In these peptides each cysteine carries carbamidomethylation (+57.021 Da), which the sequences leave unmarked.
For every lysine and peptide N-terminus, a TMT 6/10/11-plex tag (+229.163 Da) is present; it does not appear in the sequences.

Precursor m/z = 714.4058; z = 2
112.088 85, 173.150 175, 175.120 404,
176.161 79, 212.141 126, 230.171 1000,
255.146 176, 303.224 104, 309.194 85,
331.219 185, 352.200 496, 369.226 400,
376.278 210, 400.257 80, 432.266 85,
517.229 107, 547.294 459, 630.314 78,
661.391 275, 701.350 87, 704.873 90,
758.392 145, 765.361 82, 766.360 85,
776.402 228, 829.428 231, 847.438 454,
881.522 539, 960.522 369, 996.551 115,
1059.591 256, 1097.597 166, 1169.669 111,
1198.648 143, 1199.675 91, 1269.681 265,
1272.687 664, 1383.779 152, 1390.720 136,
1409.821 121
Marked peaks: 175.120: y1, 369.226: y3, 881.522: y9, 996.551: y10, 1097.597: y11, 331.219: b1, 432.266: b2, 547.294: b3, 776.402: b6, 847.438: b7, 960.522: b8, 1059.591: b9, 255.146: y2-NH3, 352.200: y3-NH3, 758.392: b6-H2O, 829.428: b7-H2O, 303.224: a1, 112.088: immonium R-NH3, 230.171: tag ion
Candidate: TTDAGTAIVPPR, probability 0.99
Mods: only the fixed ones
Chemical formula: C59[13C]4H107N16[15N]O20
Precursor mass error: -0.9 ppm
Protein match: Cytochrome bo(3) ubiquinol oxidase subunit 4 (cyoD3, Q0K2F5)
Protein's organism: Cupriavidus necator
Observed mass: 1426.797 Da
Order not fixed by the main ion series: A4-T6

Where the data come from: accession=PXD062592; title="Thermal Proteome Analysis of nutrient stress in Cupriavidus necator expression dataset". Species: Cupriavidus necator H16. Recorded for this sample: strain: H16; material: cells. Enzyme used for proteolysis: trypsin. Data acquired on Q Exactive. Fragment peaks have been charge-reduced to 1+ wherever their charge could be determined.